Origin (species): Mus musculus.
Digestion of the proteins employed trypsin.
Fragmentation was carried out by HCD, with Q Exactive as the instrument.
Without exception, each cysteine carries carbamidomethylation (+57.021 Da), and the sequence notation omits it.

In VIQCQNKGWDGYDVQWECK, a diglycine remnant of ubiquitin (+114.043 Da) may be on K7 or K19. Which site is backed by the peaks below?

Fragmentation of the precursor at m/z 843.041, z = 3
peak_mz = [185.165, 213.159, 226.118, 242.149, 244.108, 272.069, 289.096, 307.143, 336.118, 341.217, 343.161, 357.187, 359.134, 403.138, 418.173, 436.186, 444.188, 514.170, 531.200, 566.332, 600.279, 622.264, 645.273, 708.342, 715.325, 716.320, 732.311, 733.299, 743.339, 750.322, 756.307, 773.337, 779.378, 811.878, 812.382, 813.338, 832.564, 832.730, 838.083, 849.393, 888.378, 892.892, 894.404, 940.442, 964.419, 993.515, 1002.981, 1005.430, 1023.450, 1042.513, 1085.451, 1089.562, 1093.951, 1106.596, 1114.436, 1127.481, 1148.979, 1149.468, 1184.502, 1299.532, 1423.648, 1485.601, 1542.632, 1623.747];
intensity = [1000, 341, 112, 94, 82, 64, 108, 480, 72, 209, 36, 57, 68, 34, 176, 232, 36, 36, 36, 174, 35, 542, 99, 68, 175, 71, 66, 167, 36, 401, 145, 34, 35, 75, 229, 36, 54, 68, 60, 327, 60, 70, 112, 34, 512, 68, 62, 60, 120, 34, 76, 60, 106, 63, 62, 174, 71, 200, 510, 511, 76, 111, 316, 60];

The modification sits at K7, so the peptide is VIQCQNK(+114.04)GWDGYDVQWECK. A modification at K7 accounts for y4 at 622.264, y7 at 964.419 and y10 at 1299.532, whereas one at K19 does not.

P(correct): 99%
Interpreted peaks:
- 185.165: a2
- 213.159: b2
- 242.149: internal IQ
- 244.108: internal GW
- 289.096: internal QC
- 307.143: y2
- 336.118: internal DGY
- 341.217: b3
- 343.161: internal DVQ
- 357.187: internal NK(+114.04)
- 359.134: internal GWD
- 403.138: internal CQN
- 418.173: y3-H2O
- 436.186: y3
- 444.188: internal QWE
- 531.200: internal QCQN
- 622.264: y4
- 645.273: internal CQNK(+114.04)
- 732.311: y5-H2O
- 733.299: y5-NH3
- 750.322: y5
- 849.393: y6
- 892.892: y13^2
- 964.419: y7
- 1005.430: y15-NH3^2
- 1042.513: b8
- 1093.951: y16^2
- 1127.481: y8
- 1148.979: y17-H2O^2
- 1149.468: y17-NH3^2
- 1184.502: y9
- 1299.532: y10
- 1485.601: y11
- 1542.632: y12